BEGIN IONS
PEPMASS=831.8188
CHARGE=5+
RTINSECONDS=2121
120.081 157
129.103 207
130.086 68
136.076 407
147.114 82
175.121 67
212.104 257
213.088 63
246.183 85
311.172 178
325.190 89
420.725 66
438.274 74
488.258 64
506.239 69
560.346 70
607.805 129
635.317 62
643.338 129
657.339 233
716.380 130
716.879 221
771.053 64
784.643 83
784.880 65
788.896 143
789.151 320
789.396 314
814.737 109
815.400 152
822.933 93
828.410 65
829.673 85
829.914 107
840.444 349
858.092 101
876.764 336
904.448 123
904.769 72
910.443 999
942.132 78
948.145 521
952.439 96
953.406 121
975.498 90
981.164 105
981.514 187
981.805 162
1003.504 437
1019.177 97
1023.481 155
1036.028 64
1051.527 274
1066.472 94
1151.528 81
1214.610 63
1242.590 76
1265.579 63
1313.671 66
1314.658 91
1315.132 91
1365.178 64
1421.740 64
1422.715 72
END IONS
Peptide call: LSHLGFGQYPNVITGEMFEEMAARGEFKRPSDGKEVK 90%
Modified residues: none | Theoretical neutral mass: 4154.0354 Da | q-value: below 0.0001 | From protein: Putative adenylylsulfate reductase-associated electron transfer protein QmoB (SAMN02745219_03060, A0A1M6L585) | Measured neutral mass: 4154.058 Da | Residues whose order the peaks leave open: L1-Q8, G15-E16, F18-D32, G33-E35
Annotation:
120.08 immonium F
129.10 y(1)-H2O
130.09 y(1)-NH3
136.08 immonium Y
147.11 y(1)
212.10 internal-PN
246.18 y(2)
311.17 internal-PNV
420.73 b(8)++
560.35 y(5)
607.81 b(11)++
657.34 b(12)++
771.05 y(20)+++
814.74 y(21)+++
828.41 precursor-NH3^5
840.44 b(8)
876.76 y(23)+++
910.44 y(24)+++
948.15 y(25)+++
981.16 y(26)+++
1003.50 b(9)
1019.18 y(27)+++
1051.53 y(28)+++
1214.61 b(11)
1313.67 b(12)
1365.18 y(24)++

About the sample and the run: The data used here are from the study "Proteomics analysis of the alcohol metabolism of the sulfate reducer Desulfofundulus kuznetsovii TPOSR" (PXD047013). The sample derives from Desulfofundulus sp. TPOSR. The protease used was trypsin. Tandem mass spectra were obtained on Orbitrap Exploris 480 by means of HCD fragmentation.